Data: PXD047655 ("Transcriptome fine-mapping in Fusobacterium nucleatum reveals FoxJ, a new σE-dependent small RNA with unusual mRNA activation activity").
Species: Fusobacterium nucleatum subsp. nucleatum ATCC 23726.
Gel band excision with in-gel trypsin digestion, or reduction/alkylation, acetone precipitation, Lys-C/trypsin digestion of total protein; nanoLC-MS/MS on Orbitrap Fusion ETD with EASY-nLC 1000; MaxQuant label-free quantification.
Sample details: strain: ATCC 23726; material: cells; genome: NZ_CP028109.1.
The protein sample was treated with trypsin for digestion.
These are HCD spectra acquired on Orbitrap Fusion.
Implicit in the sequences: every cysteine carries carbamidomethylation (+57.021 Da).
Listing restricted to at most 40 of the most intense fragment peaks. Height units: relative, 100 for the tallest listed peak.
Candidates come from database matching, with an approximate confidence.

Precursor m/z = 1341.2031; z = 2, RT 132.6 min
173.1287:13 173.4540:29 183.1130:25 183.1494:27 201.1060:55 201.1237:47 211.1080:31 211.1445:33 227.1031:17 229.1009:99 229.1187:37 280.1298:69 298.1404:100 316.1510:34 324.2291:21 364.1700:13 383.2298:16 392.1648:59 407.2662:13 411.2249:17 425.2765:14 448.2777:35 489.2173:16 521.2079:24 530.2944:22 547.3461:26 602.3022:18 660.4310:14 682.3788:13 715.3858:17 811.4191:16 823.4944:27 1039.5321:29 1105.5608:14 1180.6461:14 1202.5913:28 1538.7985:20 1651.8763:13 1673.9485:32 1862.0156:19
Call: EVSIPMYPILTQEELDYIVSTIK
Posterior probability: 90%
Monoisotopic mass: 2680.3921 Da; Share of listed intensity explained: 51%; Backbone bonds with an ion: 10 of 22; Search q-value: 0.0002; Protein match: UDP-4-keto-6-deoxy-N-acetylglucosamine 4-aminotransferase (pseC, D5RFF7); Position in protein: 370-392; Taxon: Fusobacterium nucleatum; Residues whose order the peaks leave open: E1-V2, I4-Y7, P8-I9, T11-E13, E14-D16, S20-K23
Peak assignments:
173.1287 13 none
173.4540 29 none
183.1130 25 none
183.1494 27 none
201.1060 55 none
201.1237 47 a2
211.1080 31 b2-H2O
211.1445 33 none
227.1031 17 none
229.1009 99 none
229.1187 37 b2
280.1298 69 none
298.1404 100 b3-H2O
316.1510 34 b3
324.2291 21 internal-PIL
364.1700 13 none
383.2298 16 none
392.1648 59 internal-PMY
407.2662 13 none
411.2249 17 b4-H2O
425.2765 14 internal-PILT
448.2777 35 y4
489.2173 16 internal-PMYP
521.2079 24 none
530.2944 22 none
547.3461 26 y5
602.3022 18 internal-PMYPI
660.4310 14 y6
682.3788 13 internal-PILTQE
715.3858 17 internal-PMYPIL
811.4191 16 none
823.4944 27 y7
1039.5321 29 none
1105.5608 14 none
1180.6461 14 y10
1202.5913 28 none
1538.7985 20 y13
1651.8763 13 y14
1673.9485 32 none
1862.0156 19 y16